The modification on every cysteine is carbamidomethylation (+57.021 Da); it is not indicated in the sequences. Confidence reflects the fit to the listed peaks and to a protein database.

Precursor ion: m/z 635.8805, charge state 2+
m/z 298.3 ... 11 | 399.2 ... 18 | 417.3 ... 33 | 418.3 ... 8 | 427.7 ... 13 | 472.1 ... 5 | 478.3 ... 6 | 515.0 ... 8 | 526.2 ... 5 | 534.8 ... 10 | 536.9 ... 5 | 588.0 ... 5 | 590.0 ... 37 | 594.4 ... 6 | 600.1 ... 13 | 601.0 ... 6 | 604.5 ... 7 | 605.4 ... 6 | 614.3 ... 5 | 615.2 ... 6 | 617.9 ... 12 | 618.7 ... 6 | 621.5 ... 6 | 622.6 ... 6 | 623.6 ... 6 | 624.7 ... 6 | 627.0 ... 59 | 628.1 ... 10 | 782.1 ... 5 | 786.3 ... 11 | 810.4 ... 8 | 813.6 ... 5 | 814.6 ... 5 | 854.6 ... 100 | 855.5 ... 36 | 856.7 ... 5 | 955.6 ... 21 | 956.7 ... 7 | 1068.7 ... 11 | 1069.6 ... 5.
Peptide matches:
#1 TTLTPEGLLVAR - 90%
PTMs: none
Molecular formula: C56H99N15O18
Share of listed intensity explained: 64%
Measured neutral mass: 1269.746 Da
Assigned peaks:
m/z 298.3 ... 11 b3-H2O | 399.2 ... 18 b4-H2O | 417.3 ... 33 b4 | 418.3 ... 8 b4 iso1 | 427.7 ... 13 y8 2+ | 472.1 ... 5 unknown | 478.3 ... 6 y9 2+ | 515.0 ... 8 unknown | 526.2 ... 5 unknown | 534.8 ... 10 y10 2+ | 536.9 ... 5 unknown | 588.0 ... 5 unknown | 590.0 ... 37 unknown | 594.4 ... 6 unknown | 600.1 ... 13 unknown | 601.0 ... 6 unknown | 604.5 ... 7 unknown | 605.4 ... 6 unknown | 614.3 ... 5 unknown | 615.2 ... 6 unknown | 617.9 ... 12 unknown | 618.7 ... 6 unknown | 621.5 ... 6 unknown | 622.6 ... 6 unknown | 623.6 ... 6 unknown | 624.7 ... 6 unknown | 627.0 ... 59 p-H2O 2+ | 628.1 ... 10 unknown | 782.1 ... 5 unknown | 786.3 ... 11 unknown | 810.4 ... 8 unknown | 813.6 ... 5 b8 | 814.6 ... 5 unknown | 854.6 ... 100 y8 | 855.5 ... 36 y8 iso1 | 856.7 ... 5 unknown | 955.6 ... 21 y9 | 956.7 ... 7 y9 iso1 | 1068.7 ... 11 y10 | 1069.6 ... 5 y10 iso1.

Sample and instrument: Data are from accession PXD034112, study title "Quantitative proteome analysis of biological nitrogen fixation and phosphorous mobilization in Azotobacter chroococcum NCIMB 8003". Label-free quantitative proteomics of the free-living diazotroph Azotobacter chroococcum grown under nitrogen-fixing (diazotrophic) and/or phosphorus-mobilizing conditions. Cells were sampled at matched growth and consumption rates to compare proteome changes between conditions. The dataset was later reanalysed to test how statistical methods affect functional enrichment. The sample: organism: Azotobacter chroococcum; strain: NCIMB 8003; material: cells. Proteolytic enzyme: trypsin. The instrument in this experiment was Orbitrap Fusion; ions were fragmented by CID. Fragments were measured at unit resolution, so match them within 0.5 m/z.